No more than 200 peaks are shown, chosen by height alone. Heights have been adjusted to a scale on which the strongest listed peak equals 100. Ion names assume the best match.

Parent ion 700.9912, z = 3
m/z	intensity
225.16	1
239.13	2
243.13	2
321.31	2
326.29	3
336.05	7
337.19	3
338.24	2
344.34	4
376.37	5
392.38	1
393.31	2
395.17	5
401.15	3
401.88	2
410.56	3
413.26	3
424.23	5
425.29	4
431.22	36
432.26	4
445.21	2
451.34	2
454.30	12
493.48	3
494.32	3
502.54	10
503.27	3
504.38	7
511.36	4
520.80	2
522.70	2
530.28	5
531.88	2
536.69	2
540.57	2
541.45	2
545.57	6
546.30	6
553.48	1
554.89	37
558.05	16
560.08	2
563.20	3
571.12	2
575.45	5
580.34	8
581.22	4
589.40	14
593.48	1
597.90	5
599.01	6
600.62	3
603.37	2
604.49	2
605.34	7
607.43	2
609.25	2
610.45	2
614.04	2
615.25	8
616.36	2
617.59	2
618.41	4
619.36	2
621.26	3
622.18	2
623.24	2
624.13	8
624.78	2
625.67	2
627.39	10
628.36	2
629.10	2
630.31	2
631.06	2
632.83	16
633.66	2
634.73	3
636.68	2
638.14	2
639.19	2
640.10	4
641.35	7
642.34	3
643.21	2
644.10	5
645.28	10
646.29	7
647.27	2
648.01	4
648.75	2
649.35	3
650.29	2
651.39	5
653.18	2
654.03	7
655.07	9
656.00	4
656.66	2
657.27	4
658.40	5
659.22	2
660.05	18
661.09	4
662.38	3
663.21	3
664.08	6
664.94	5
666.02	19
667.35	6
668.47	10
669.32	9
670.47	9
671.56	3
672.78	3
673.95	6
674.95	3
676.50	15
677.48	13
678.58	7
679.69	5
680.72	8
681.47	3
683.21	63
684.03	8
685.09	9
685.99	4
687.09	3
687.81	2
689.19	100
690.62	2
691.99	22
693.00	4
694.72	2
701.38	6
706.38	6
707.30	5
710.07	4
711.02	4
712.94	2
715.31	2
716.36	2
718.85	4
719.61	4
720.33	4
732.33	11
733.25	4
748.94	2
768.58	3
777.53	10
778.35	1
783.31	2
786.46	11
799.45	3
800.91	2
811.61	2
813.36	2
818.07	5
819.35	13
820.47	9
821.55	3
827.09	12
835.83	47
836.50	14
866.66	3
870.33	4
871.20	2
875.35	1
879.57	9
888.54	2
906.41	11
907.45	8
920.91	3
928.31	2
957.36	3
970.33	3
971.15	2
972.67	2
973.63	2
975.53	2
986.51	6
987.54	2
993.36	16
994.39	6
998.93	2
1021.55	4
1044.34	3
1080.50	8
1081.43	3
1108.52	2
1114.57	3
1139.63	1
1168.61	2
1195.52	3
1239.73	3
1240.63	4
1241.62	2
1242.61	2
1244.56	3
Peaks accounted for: {"243.13": "y2 +HS", "431.22": "y4 +ST", "530.28": "y5 +V", "645.28": "y6 +D", "732.33": "y7 +S", "819.35": "y8 +S", "906.41": "y9 +S", "993.36": "y10 +S", "1080.50": "y11 +S", "504.38": "b2 +[TMTpro]-AQ", "605.34": "b3 +T", "706.38": "b4 +T", "1021.55": "b7 +NSN", "554.89": "b8++ +S", "1195.52": "b9 +S", "786.46": "b13++", "835.83": "b14++ +V", "879.57": "b15++ +S", "676.50": "b11-H2O++", "777.53": "b13-H2O++", "827.09": "b14-H2O++", "432.26": "y4 isotope", "733.25": "y7 isotope", "994.39": "y10 isotope", "1081.43": "y11 isotope"}
Potential peptides:
  [TMTpro]-AQTTNSNSSSSSDVSTHS | confident
Precursor error: -0.5 ppm | Backbone bonds with an ion: 13 of 17 | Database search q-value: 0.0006 | From protein: CLIP-associating protein 1 (CLASP1, Q7Z460) | Organism: Homo sapiens | Residues whose order the peaks leave open: A1-Q2, N5-N7, H17-S18

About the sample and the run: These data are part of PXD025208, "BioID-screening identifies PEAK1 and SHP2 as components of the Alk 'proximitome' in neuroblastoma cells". Sample source (organism): Homo sapiens. Sample conditions: strain: neuroblastoma cell line expressing inducible ALK-BirA*; material: cells; extract: streptavidin pull-down of biotinylated proteins. The digestion used trypsin. Fragment spectra were generated by CID and measured on Orbitrap Fusion Lumos. MS2 resolution: low (0.5 m/z tolerance).